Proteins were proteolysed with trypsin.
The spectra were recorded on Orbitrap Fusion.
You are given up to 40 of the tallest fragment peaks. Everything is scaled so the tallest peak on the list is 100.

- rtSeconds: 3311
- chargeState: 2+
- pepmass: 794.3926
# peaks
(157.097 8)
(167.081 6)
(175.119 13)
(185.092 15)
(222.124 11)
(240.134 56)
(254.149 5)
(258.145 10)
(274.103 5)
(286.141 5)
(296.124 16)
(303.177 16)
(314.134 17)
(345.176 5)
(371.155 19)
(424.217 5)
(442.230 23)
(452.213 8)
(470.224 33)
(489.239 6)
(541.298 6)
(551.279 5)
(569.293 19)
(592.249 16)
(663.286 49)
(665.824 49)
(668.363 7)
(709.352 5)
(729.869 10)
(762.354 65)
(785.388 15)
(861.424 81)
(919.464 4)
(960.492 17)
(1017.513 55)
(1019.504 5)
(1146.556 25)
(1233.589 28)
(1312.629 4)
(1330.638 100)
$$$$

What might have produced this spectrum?
EKPSEGVVVACGEGAR
Posterior probability: 99%
Other candidates: none found

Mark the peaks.
175.12 (y1) | 303.18 (y3) | 489.24 (y5) | 592.25 (y6) | 663.29 (y7) | 762.35 (y8) | 861.42 (y9) | 960.49 (y10) | 1017.51 (y11) | 1146.56 (y12) | 1233.59 (y13) | 1330.64 (y14) | 665.82 (y14++) | 729.87 (y15++) | 258.15 (b2) | 442.23 (b4) | 1312.63 (y14-H2O) | 240.13 (b2-H2O) | 424.22 (b4-H2O) | 709.35 (b7-H2O) | 785.39 (prec-H2O++) | 157.10 (internal GV) | 167.08 (internal PS-H2O) | 185.09 (internal PS) | 274.10 (internal SEG) | 286.14 (internal EGV) | 296.12 (internal PSE-H2O) | 314.13 (internal PSE) | 371.16 (internal PSEG) | 470.22 (internal PSEGV) | 569.29 (internal PSEGVV)